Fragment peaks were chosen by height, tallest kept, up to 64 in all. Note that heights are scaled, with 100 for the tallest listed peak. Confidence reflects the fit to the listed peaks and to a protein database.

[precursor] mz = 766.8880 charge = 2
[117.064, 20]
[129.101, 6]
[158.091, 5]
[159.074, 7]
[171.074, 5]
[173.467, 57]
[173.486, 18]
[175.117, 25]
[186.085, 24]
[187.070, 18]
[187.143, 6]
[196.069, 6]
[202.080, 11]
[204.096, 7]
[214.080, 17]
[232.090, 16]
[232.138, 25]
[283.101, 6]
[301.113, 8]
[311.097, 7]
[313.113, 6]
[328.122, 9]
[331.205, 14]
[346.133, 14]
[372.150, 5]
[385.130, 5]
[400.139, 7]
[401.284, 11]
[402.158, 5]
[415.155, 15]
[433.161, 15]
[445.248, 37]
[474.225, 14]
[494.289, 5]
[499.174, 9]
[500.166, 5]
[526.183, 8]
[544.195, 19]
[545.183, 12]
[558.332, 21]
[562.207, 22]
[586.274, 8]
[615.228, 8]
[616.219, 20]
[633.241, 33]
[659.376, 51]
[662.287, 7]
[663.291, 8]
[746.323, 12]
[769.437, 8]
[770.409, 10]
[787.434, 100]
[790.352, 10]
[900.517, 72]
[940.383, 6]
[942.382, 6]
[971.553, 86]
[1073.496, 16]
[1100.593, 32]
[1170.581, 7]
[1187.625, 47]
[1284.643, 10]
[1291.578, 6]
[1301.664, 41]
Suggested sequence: [+57.0215]-SSNSEAIQTINVGR [favoured]
Observed mass: 1531.761 Da
Interpreted peaks:
m/z 175.117: y1
m/z 232.138: y2
m/z 331.205: y3
m/z 445.248: y4
m/z 558.332: y5
m/z 659.376: y6
m/z 787.434: y7
m/z 900.517: y8
m/z 971.553: y9
m/z 1100.593: y10
m/z 1187.625: y11
m/z 1301.664: y12
m/z 232.090: b2
m/z 346.133: b3
m/z 433.161: b4
m/z 562.207: b5
m/z 633.241: b6
m/z 746.323: b7
m/z 158.091: y1-NH3
m/z 770.409: y7-NH3
m/z 1284.643: y12-NH3
m/z 214.080: b2-H2O
m/z 328.122: b3-H2O
m/z 415.155: b4-H2O
m/z 544.195: b5-H2O
m/z 545.183: b5-NH3
m/z 615.228: b6-H2O
m/z 616.219: b6-NH3
m/z 117.064: a1
m/z 204.096: a2
m/z 202.080: SN internal
m/z 402.158: NSEA internal

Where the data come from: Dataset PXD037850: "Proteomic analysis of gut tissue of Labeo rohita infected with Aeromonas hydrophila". The sample was obtained from Labeo rohita. enzyme=trypsin. Spectra from Orbitrap Fusion, fragmentation method HCD.